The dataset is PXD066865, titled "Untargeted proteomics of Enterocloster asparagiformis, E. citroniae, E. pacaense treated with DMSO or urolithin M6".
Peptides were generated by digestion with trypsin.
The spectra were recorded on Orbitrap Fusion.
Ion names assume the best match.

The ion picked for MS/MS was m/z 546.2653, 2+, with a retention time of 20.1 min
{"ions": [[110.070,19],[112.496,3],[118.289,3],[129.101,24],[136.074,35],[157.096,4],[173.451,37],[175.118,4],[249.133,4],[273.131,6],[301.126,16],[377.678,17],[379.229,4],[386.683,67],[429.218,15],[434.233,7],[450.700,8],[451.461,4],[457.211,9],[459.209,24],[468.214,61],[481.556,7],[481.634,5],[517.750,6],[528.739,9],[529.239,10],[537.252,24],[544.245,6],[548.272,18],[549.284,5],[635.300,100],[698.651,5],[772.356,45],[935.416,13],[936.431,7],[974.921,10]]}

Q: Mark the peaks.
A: H immonium 110.070; a2 129.101; Y immonium 136.074; b2 157.096; y1 175.118; YH-CO internal 273.131; YH internal 301.126; y7-H2O++ 377.678; y7++ 386.683; a4 429.218; y4 434.233; b9-NH3++ 450.700; b4 457.211; b9++ 459.209; y8++ 468.214; y9++ 517.750; precursor-H2O++ 537.252; b5 544.245; y5 548.272; y6 635.300; y7 772.356; y8 935.416

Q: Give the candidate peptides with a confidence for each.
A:
1) GVYHSNTASR, 99%

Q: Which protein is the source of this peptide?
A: Small ribosomal subunit protein bS20 (rpsT, A0A3E2VD97, Enterocloster citroniae), residues 65 to 74 (other genes whose proteins hold it: 1).

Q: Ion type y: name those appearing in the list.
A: y1, y4, y5, y6, y7, y8 and y9.

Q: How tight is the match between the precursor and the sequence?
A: Calculation gives m/z 546.2651, hence an error of +0.4 ppm.

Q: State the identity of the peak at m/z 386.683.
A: It is y7++ at m/z 386.683: the last 7 residues (HSNTASR), charge 2+.